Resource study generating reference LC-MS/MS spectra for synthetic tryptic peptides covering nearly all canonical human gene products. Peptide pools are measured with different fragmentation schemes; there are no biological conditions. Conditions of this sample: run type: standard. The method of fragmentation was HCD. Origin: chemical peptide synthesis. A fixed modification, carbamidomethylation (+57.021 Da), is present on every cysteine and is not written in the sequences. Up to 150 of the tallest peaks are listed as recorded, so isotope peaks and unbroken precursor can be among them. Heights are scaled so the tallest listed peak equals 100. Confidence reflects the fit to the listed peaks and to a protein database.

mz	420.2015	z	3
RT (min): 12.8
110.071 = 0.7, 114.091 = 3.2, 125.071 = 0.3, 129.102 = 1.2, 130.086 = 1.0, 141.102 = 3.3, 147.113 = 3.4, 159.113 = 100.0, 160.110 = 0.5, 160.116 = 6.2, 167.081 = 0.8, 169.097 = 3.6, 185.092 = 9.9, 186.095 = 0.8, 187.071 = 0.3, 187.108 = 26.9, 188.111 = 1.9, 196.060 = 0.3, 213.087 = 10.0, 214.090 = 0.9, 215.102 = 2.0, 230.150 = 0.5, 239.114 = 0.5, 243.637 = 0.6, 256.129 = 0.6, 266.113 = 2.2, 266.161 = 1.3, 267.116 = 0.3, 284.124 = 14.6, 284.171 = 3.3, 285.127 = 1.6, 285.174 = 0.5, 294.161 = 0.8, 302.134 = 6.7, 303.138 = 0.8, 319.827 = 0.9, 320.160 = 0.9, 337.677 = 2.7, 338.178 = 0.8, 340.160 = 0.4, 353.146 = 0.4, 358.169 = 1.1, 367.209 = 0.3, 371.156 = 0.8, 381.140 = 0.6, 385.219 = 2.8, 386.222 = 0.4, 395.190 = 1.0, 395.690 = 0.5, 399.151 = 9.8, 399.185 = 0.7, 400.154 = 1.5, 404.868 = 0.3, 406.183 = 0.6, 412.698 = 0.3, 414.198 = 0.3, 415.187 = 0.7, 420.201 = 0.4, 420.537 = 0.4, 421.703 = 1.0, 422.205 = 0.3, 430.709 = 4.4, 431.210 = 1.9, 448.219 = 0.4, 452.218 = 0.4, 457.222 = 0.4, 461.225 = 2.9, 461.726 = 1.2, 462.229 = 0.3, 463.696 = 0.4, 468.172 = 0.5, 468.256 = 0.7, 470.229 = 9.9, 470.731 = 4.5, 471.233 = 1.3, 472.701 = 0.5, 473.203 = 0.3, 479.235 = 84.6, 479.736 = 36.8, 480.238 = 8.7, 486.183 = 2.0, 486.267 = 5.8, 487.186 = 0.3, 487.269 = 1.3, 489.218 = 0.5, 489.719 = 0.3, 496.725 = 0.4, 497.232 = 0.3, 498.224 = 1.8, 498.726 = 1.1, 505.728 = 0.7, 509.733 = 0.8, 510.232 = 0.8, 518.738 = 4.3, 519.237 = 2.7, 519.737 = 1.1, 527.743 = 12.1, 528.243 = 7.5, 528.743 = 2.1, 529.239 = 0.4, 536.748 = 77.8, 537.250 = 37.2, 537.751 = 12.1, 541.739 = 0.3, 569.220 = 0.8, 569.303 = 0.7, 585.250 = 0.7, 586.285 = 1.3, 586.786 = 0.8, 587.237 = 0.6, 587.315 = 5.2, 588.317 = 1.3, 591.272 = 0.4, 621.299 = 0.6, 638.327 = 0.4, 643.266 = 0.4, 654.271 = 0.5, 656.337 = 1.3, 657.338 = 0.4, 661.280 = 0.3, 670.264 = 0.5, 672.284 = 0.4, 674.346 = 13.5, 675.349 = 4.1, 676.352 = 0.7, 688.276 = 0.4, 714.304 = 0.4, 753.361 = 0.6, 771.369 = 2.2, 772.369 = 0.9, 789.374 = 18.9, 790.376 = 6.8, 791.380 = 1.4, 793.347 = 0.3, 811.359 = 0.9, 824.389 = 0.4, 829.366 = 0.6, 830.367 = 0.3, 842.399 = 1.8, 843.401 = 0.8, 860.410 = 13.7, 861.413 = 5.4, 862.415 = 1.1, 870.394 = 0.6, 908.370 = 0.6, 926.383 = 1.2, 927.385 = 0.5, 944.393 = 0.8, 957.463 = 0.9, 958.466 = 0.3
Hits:
* SVDPADSTTTHK (confidence 99%)
Modified residues: none
Elemental formula: C51H83N15O22
Theoretical neutral mass: 1257.5837 Da
Matched intensity: 90%
Backbone bonds with an ion: 11 of 11
Neutral mass: 1257.583 Da
Residues whose order the peaks leave open: none
Marked peaks:
159.11	a2
479.24	y9++
536.75	y10++
537.25	y10++ 13C
479.74	y9++ 13C
187.11	b2
789.37	y7
284.12	b3-H2O
860.41	y8
674.35	y6
537.75	y10++ 13C2
527.74	y10-H2O++
213.09	int DP
185.09	int DP-CO
399.15	int DPAD
480.24	y9++ 13C2
528.24	y10-H2O++ 13C
790.38	y7 13C
302.13	b3
160.12	a2 13C
486.27	y4
861.41	y8 13C
587.32	y5
430.71	y8++
675.35	y6 13C
169.10	b2-H2O
147.11	y1
284.17	y2
385.22	y3
337.68	y6++
771.37	y7-H2O
528.74	y10-H2O++ 13C2
215.10	int VD
188.11	b2 13C
431.21	y8++ 13C
842.40	y8-H2O
285.13	b3-H2O 13C
400.15	int DPAD 13C
791.38	y7 13C2
656.34	y6-H2O
487.27	y4 13C
586.29	y11++
266.16	y2-H2O
588.32	y5 13C
129.10	y1-H2O
862.42	y8 13C2
358.17	y10+++
130.09	y1-NH3
395.19	y7++
214.09	int DP 13C
957.46	y9
772.37	y7-H2O 13C
320.16	y9+++ 13C
319.83	y9+++
586.79	y11++ 13C
186.10	int DP-CO 13C
843.40	y8-H2O 13C
338.18	y6++ 13C
294.16	y5++
371.16	int PADS
303.14	b3 13C
110.07	imm. H
399.19	b4
676.35	y6 13C2
569.30	y5-H2O
468.26	y4-H2O
585.25	b6
243.64	y4++
395.69	y7++ 13C
239.11	int TH
654.27	b7-H2O
285.17	y2 13C
672.28	b7
386.22	y3 13C
340.16	int TTH
657.34	y6-H2O 13C
420.20	precursor+++
452.22	b5-H2O
420.54	precursor+++ 13C
414.20	precursor-H2O+++
187.07	int AD
367.21	y3-H2O
958.47	y9 13C